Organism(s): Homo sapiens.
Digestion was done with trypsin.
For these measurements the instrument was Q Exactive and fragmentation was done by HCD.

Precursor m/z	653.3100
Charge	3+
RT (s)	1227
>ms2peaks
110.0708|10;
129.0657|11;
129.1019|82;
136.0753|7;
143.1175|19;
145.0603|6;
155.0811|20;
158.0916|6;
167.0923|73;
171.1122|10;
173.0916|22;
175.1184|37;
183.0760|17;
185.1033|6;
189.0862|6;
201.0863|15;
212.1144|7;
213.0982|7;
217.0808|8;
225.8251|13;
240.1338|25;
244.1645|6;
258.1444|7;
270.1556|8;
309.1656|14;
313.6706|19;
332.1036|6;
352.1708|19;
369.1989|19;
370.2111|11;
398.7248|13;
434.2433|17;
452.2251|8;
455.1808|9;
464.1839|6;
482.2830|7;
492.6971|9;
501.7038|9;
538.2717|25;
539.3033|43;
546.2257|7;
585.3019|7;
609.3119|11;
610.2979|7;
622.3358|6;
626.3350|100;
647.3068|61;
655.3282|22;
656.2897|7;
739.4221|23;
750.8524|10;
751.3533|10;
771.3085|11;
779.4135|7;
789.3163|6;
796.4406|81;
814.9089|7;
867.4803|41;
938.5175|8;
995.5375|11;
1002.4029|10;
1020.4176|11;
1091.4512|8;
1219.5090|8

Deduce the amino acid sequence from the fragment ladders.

Precursor: m/z 653.3100; charge: 3+; neutral mass: 1956.908 Da.

Starting from water plus a proton (19.018), the y series reads from the C-terminus:
y1 175.1184: +156.1006 = R
y2 369.1989: +194.0805 = H(+57.02)
y3 482.2830: +113.0841 = L/I
y4 539.3033: +57.0203 = G
y5 626.3350: +87.0317 = S
y6 739.4221: +113.0871 = L/I
y7 796.4406: +57.0185 = G
y8 867.4803: +71.0397 = A
y9 938.5175: +71.0372 = A
y10 995.5375: +57.0200 = G
Delta mass, final y ion to intact peptide (MH+): 962.38 = an unread stretch

From a start of one proton (1.007), the b ions read from the N-terminal end:
b2 201.0863: +200.0790 = a gap that fits A + E (order open)
b? 789.3163: +588.2300 = an unread stretch
b? 1020.4176: +231.1013 = an unread stretch
b? 1091.4512: +71.0336 = A
b? 1219.5090: +128.0578 = a gap that fits Q, or A + G (order open)

b 789.3163 plus y 995.5375 differs from the neutral mass plus two protons by 174.07 = perhaps S + S

Together the steps give {200.0790}{588.2300}{174.07}GAAGLSGLH[Carbamidomethyl]R, with each open stretch written as its mass. Mass does not tell L from I, so L stands for either.

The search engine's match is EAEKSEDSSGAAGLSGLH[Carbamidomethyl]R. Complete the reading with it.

The gap of 200.0790 is EA, calculated 200.080.
The gap of 588.2300 is EKSED, calculated 588.239.
The gap of 174.07 is SS, calculated 174.064.
The peptide's calculated mass is 1956.914 Da.

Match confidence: 0.90
Fragment ions: H immonium (110.0708), internal GA (129.0657), internal GL-CO (143.1175), internal SG (145.0603), y1-NH3 (158.0916), internal GL (171.1122), a2 (173.0916), y1 (175.1184), b2-H2O (183.0760), y2++ (185.1033), internal SE-CO (189.0862), b2 (201.0863), internal SE (217.0808), internal EK-H2O (240.1338), internal EK (258.1444), y4++ (270.1556), y5++ (313.6706), y2-NH3 (352.1708), y2 (369.1989), y6++ (370.2111), y7++ (398.7248), y8++ (434.2433), internal SGLH[Carbamidomethyl] (452.2251), y3 (482.2830), b10-H2O++ (501.7038), y4 (539.3033), b11++ (546.2257), y12++ (585.3019), y5-NH3 (609.3119), y18+++ (610.2979), y5 (626.3350), p-H2O+++ (647.3068), b6-H2O (656.2897), y6 (739.4221), y15++ (750.8524), y15++ isotope (751.3533), b7-H2O (771.3085), y7-NH3 (779.4135), b7 (789.3163), y7 (796.4406), y16++ (814.9089), y8 (867.4803), y9 (938.5175), y10 (995.5375), b10-H2O (1002.4029), b10 (1020.4176), b11 (1091.4512), b13 (1219.5090)